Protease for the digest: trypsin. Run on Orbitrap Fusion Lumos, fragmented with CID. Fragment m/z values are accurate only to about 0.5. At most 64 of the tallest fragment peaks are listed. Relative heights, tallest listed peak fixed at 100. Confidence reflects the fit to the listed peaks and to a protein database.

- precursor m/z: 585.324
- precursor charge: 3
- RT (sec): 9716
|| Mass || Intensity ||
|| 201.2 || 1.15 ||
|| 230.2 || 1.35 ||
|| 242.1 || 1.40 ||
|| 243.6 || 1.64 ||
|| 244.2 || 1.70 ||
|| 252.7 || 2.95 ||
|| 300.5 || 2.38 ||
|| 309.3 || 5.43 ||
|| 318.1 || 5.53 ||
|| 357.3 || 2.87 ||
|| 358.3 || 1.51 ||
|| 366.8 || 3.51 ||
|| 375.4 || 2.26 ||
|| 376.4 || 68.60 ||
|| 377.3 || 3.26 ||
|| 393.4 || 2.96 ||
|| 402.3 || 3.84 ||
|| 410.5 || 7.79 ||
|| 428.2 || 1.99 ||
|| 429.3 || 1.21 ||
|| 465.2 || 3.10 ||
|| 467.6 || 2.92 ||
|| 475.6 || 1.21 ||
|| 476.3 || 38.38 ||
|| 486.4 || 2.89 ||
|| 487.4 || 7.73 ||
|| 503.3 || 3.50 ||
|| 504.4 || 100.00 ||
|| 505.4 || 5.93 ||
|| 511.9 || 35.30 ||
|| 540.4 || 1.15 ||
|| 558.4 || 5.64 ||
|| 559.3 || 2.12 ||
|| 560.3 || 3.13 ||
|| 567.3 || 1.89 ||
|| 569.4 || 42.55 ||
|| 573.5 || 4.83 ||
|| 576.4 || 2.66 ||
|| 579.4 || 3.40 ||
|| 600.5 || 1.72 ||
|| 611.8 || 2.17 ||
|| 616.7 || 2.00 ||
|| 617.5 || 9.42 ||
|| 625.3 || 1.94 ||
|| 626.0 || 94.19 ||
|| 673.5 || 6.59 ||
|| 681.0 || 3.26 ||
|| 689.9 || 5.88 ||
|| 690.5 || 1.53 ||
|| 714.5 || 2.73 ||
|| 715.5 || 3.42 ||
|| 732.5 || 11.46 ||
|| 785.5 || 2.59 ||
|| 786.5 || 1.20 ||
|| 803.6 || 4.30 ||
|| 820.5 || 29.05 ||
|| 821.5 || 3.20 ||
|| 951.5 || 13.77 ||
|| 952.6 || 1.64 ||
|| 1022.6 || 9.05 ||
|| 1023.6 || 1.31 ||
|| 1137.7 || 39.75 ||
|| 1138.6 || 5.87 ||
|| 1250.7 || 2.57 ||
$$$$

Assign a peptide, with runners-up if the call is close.
(+229.16)-QSIDFMADLQK(+229.16)
Confidence in the match: almost certain, 99%
Competing matches: none found

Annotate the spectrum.
252.7 y2++ | 309.3 y3++ | 366.8 y4++ | 376.4 y1 | 377.3 y1 iso1 | 393.4 y5-H2O++ | 476.3 b6++ | 486.4 y2-H2O | 487.4 y2-NH3 | 504.4 y2 | 505.4 y2 iso1 | 511.9 b7++ | 558.4 b3 | 559.3 b3 iso1 | 560.3 b8-H2O++ | 569.4 b8++ | 617.5 y3 | 626.0 b9++ | 673.5 b4 | 681.0 b10-H2O++ | 714.5 y4-H2O | 715.5 y4-NH3 | 732.5 y4 | 785.5 y5-H2O | 786.5 y5-H2O iso1 | 803.6 y5 | 820.5 b5 | 821.5 b5 iso1 | 951.5 b6 | 952.6 b6 iso1 | 1022.6 b7 | 1023.6 b7 iso1 | 1137.7 b8 | 1138.6 b8 iso1 | 1250.7 b9

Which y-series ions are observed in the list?
y1, y2, y3, y4 and y5.

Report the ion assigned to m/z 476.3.
It is b6++ at m/z 476.3: the first 6 residues (QSIDFM), charge 2+.

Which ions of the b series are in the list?
b3, b4, b5, b6, b7, b8 and b9.